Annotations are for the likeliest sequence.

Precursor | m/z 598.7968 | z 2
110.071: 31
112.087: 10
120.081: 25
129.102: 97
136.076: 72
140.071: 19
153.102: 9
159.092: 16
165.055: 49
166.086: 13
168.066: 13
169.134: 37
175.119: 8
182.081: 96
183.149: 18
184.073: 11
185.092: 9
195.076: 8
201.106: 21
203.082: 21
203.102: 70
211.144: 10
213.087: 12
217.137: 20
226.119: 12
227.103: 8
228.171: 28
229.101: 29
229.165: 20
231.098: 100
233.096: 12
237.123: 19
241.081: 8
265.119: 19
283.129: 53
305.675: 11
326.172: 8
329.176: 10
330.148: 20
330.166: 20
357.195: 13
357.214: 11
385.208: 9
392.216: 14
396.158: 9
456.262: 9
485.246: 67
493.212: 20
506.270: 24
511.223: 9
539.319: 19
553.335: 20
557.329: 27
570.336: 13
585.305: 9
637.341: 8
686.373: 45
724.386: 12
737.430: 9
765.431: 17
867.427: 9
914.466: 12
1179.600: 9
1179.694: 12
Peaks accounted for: y1 +Y (182.081), y2 +T (283.129), y4 +PM (511.223), y7 +KVE (867.427), b2 +TE (231.098), b3 +V (330.166), b5 +KV (557.329), b6 +E (686.373), b7++ +P (392.216), b8 +M (914.466), y2-H2O (265.119), y3-H2O (396.158), y4-H2O (493.212), b2-H2O (213.087), b5-H2O (539.319), a2 (203.102), internal-PM-CO (201.106), internal-EP (227.103), internal-VK (228.171), internal-PM (229.101), internal-MT (233.096), internal-VEP (326.172), internal-PMT (330.148), internal-EVK (357.214), Imm-Y (136.076)
Top candidate: TEVKVEPMTY [confident, 99%]
PTMs: none; Chemical formula: C53H85N11O18S; Precursor mass error: -0.4 ppm; Matched intensity: 50%; Bonds covered: 7 of 9; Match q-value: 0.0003; From protein: Kinetochore-associated protein DSN1 homolog (DSN1, Q9H410); Protein positions: 250-259; Observed mass: 1195.579 Da

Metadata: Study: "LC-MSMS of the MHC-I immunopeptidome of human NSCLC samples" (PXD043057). The origin of the sample is Homo sapiens. Experimental condition: material: lung tumor tissue; clinical group: non-small cell lung carcinoma; extract: MHC class I immunoprecipitation (W6/32), eluted peptides. A protease was not used on the sample before the peptides were measured. The mass spectrometer used for acquisition was orbitrap.